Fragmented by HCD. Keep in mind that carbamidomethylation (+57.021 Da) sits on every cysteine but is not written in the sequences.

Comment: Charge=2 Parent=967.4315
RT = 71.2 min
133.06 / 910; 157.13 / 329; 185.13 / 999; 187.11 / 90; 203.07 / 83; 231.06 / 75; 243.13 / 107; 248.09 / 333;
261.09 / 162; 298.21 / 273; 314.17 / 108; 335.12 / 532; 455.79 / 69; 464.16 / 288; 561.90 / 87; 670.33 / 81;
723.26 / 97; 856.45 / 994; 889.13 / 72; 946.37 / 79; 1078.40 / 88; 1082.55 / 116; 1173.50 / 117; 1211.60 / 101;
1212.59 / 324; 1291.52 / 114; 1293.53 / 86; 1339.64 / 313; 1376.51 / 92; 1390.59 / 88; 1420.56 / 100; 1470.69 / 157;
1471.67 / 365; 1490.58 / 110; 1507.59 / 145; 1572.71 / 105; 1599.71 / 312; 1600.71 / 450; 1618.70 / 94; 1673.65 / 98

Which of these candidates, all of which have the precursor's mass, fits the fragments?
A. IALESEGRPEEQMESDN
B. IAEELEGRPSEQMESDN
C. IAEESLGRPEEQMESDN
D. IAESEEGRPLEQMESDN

A.

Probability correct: 99%
Annotated peaks: 133.06 (y1) | 157.13 (a2) | 185.13 (b2) | 203.07 (int. SD) | 231.06 (y2-NH3) | 243.13 (int. LE) | 248.09 (y2) | 261.09 (int. ME) | 298.21 (b3) | 314.17 (int. ALE) | 335.12 (y3) | 464.16 (y4) | 670.33 (b12²⁺) | 723.26 (y6) | 856.45 (b8) | 1078.40 (y9) | 1082.55 (b10) | 1211.60 (b11) | 1291.52 (y11) | 1339.64 (b12) | 1420.56 (y12) | 1470.69 (b13) | 1490.58 (y13-NH3) | 1507.59 (y13) | 1599.71 (b14) | 1600.71 (b14 isotope)